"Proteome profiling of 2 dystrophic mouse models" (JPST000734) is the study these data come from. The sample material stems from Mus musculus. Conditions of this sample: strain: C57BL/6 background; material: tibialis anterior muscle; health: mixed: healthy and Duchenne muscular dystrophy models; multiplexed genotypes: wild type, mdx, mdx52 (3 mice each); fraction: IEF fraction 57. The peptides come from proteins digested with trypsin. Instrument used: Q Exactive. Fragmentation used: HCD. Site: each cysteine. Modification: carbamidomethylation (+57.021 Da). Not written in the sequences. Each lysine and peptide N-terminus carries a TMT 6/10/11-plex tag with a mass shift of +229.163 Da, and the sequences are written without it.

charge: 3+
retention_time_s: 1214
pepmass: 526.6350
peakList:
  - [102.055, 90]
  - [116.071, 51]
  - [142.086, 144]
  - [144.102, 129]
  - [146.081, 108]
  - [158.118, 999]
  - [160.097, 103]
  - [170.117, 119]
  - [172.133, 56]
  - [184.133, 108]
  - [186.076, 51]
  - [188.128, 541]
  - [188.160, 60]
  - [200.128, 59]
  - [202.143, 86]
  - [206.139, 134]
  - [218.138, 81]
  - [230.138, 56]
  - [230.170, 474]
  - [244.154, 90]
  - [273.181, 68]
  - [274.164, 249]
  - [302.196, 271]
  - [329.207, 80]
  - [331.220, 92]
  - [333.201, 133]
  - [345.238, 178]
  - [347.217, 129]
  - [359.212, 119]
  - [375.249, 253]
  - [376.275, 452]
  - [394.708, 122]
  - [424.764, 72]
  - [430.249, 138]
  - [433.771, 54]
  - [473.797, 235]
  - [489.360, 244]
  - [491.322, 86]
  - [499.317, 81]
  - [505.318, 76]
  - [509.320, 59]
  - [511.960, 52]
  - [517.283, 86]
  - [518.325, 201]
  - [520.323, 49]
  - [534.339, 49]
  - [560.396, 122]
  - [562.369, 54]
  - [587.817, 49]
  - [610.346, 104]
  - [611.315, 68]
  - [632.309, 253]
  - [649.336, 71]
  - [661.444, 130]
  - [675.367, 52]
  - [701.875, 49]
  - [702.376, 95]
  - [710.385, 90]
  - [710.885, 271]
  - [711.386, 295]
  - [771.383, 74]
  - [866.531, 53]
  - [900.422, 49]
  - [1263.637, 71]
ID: EASDRETAIK (0.99)
Chemical formula: C61[13C]8H118N16[15N]2O23
Precursor error: +0.3 ppm
Backbone bonds with an ion: 9 of 9
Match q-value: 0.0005
Precursor neutral mass: 1576.883 Da
Order taken from the database: none
Matched peaks: 102.055 = imm. E, 230.170 = whole tag, 359.212 = b1, 376.275 = y1, 394.708 = b5 2+, 430.249 = b2, 473.797 = y6 2+, 489.360 = y2, 517.283 = b3, 560.396 = y3, 610.346 = y9 2+, 632.309 = b4, 661.444 = y4, 771.383 = b5-NH3, 900.422 = b6-NH3